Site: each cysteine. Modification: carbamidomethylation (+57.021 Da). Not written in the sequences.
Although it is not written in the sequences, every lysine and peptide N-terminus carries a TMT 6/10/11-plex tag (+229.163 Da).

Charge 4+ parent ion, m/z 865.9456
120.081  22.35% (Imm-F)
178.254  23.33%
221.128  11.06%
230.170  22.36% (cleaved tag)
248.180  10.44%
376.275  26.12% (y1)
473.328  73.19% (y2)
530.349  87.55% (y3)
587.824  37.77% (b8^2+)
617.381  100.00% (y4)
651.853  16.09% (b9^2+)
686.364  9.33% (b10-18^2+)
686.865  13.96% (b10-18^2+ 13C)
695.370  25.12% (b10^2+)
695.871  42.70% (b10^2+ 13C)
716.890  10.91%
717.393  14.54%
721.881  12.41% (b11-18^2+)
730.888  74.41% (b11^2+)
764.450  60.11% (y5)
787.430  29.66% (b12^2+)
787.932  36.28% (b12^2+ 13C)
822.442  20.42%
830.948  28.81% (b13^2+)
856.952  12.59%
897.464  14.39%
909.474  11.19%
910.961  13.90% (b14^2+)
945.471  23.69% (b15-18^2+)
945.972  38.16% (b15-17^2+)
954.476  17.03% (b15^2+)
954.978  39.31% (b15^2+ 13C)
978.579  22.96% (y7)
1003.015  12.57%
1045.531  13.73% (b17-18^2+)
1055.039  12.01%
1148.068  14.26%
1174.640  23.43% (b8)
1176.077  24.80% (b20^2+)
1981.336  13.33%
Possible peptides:
- YRLPSNVDQSALSCSLSADGMLTFSGPK as its M+1 isotope (prob. 90%)
Modifications: only the fixed ones
Calculated monoisotopic mass: 3458.7580 Da
Share of listed intensity explained: 84%
Backbone bonds with an ion: 15 of 27
From protein: Alpha-crystallin A chain (CRYAA, P02470)
Order not fixed by the main ion series: Y1-D8, L16-G20, L22-T23

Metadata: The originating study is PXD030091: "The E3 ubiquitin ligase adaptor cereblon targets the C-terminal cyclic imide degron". The study covers Homo sapiens and Bos taurus. Experimental condition: material: eye lens; extract: tryptic peptides, high-pH reversed-phase fraction; fraction: 4. Digested with trypsin. The fragmentation method was HCD, and the measurements were made on Orbitrap Fusion Lumos.